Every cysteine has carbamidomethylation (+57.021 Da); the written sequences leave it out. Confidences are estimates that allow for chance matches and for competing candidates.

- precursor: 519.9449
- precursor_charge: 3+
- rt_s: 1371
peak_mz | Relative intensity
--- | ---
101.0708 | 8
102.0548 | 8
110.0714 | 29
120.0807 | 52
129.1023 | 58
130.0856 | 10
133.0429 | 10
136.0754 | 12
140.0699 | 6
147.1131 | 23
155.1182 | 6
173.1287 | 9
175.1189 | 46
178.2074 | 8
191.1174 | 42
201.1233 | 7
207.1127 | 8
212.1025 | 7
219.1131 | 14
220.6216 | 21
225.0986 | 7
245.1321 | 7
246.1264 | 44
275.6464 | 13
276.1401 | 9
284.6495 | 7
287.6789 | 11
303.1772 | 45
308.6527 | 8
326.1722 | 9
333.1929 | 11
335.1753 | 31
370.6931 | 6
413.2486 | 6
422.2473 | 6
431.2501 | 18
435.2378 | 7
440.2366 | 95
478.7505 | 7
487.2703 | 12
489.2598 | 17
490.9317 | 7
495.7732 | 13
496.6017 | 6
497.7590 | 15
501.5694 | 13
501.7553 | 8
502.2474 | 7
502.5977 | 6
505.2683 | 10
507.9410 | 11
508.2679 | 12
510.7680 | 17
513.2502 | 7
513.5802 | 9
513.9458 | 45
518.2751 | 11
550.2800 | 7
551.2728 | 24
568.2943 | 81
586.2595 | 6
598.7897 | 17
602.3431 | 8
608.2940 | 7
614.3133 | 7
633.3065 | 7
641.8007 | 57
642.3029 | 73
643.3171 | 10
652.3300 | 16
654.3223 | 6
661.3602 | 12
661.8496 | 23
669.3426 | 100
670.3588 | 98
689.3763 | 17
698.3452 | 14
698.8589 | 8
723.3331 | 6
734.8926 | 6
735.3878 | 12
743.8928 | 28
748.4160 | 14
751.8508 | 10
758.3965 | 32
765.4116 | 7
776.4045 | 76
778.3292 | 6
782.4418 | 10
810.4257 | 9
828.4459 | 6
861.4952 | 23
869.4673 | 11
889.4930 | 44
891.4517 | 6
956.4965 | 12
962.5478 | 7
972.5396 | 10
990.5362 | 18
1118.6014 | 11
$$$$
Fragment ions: 175.1189: y1 +R, 303.1772: y2 +Q, 440.2366: y3 +H, 220.6216: y3^2, 568.2943: y4 +Q, 284.6495: y4^2, 669.3426: y5 +T, 335.1753: y5^2, 869.4673: y7 +SL, 435.2378: y7^2, 956.4965: y8 +S, 478.7505: y8^2, 670.3588: y11^2 +NRI, 743.8928: y12^2 +F, 219.1131: b2 +AF, 489.2598: b4 +NR, 245.1321: b4^2, 602.3431: b5 +I, 689.3763: b6 +S, 776.4045: b7 +S, 889.4930: b8 +L, 990.5362: b9 +T, 495.7732: b9^2, 1118.6014: b10 +Q, 551.2728: y4-NH3, 276.1401: y4-NH3^2, 326.1722: y5-H2O^2, 765.4116: y6-NH3, 661.3602: y11-H2O^2, 661.8496: y11-NH3^2, 734.8926: y12-H2O^2, 735.3878: y12-NH3^2, 758.3965: b7-H2O, 972.5396: b9-H2O, 191.1174: a2, 748.4160: a7, 861.4952: a8, 962.5478: a9, 513.9458: precursor-H2O^3, 173.1287: internal IS-CO, 201.1233: internal IS, 101.0708: Imm-Q, 110.0714: Imm-H, 120.0807: Imm-F
Interpretation: AFNRISSLTQHQR
Match probability: 99%
Mods: none
Molecular formula: C66H108N24O20
Explained intensity: 62%
Cleavages seen: 11 of 12

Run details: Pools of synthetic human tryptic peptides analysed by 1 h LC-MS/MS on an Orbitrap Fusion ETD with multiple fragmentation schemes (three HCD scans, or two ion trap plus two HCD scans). Sample details: run type: standard. Dissociation method: HCD. Sample: chemically synthesised peptides.